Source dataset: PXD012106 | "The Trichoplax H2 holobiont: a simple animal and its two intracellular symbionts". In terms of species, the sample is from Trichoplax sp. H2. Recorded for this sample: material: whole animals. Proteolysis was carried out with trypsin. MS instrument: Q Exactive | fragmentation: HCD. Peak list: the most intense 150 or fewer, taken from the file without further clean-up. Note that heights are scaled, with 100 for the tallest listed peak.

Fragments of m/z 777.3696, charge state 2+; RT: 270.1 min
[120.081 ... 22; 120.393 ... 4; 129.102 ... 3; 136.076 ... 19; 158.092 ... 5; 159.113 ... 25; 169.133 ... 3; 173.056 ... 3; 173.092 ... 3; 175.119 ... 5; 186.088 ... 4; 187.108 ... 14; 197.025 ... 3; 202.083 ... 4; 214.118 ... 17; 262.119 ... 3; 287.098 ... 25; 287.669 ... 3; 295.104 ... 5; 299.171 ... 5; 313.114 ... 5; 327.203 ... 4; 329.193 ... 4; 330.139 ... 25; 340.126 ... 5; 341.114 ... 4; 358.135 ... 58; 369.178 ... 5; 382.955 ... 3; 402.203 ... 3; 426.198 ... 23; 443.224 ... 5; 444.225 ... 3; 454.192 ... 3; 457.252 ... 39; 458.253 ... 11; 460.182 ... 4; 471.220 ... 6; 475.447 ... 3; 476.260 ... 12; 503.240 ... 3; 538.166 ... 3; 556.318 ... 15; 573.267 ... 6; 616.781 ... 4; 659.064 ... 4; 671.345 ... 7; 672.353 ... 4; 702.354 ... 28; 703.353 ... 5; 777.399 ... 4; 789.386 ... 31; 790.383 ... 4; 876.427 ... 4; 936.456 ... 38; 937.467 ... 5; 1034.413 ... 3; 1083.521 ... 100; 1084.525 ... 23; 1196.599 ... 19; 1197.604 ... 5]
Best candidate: GDNAIFFSPEFGPR (confidence 99%)
Formula: C72H100N18O21
Mass error: -4.1 ppm
Share of listed intensity explained: 64%
Bond coverage: 10 of 13
Protein match: MAM domain-containing protein (TRIADDRAFT_64188, B3S5U0)
Location: 916-929
Measured neutral mass: 1552.725 Da
Residues whose order the peaks leave open: G1-D2, P9-E10, G12-P13
Fragment assignments: 175.119 y1, 329.193 y3, 476.260 y4, 702.354 y6, 789.386 y7, 936.456 y8, 1083.521 y9, 1196.599 y10, 173.056 b2, 287.098 b3, 358.135 b4, 471.220 b5, 158.092 y1-NH3, 458.253 y4-H2O, 340.126 b4-H2O, 454.192 b5-NH3, 330.139 a4, 443.224 a5, 186.088 NA internal, 299.171 NAI internal, 120.081 Imm-F, 444.225 a5 13C, 703.353 y6 13C, 790.383 y7 13C, 937.467 y8 13C, 1084.525 y9 13C, 1197.604 y10 13C